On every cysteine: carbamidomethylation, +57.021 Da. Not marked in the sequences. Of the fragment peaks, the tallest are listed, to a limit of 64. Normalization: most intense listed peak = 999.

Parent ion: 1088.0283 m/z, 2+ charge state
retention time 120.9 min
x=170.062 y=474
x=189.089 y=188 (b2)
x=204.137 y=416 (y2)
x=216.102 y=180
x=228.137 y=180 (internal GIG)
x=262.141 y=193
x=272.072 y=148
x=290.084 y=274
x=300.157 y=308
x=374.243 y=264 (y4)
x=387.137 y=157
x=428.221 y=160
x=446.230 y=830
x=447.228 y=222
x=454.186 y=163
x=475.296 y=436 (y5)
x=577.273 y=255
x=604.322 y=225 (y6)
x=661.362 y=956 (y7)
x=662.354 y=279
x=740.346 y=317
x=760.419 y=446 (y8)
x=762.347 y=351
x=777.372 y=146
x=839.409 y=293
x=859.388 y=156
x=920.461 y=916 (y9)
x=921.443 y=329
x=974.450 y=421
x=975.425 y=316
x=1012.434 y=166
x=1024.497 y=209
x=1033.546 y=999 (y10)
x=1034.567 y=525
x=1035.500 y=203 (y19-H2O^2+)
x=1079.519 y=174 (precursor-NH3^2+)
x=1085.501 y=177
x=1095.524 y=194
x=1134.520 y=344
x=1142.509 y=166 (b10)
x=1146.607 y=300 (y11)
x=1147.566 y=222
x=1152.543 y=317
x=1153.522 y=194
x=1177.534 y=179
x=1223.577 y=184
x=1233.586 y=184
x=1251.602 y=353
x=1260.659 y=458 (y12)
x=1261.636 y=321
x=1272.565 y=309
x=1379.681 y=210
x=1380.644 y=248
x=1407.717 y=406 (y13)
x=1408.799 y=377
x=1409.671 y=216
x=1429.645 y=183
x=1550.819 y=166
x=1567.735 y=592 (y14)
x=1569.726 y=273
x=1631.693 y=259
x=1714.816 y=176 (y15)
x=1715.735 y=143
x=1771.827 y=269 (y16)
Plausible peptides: {"STSQGFCFNILCVGETGIGK": "confident"}
Formula: C93H147N25O31S2
Calculated mass: 2174.0136 Da
Share of listed intensity explained: 39%
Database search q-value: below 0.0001
Organism: Homo sapiens

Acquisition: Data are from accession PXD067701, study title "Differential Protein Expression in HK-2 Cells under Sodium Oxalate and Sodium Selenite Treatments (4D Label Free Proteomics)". Organism(s): Homo sapiens. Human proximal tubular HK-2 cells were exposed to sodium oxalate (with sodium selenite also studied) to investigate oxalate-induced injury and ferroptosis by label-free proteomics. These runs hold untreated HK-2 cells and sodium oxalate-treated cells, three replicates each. Recorded for this sample: strain: HK-2; material: cells; treatment: sodium oxalate. Proteolysis: trypsin. Fragmentation: HCD; instrument: Q Exactive.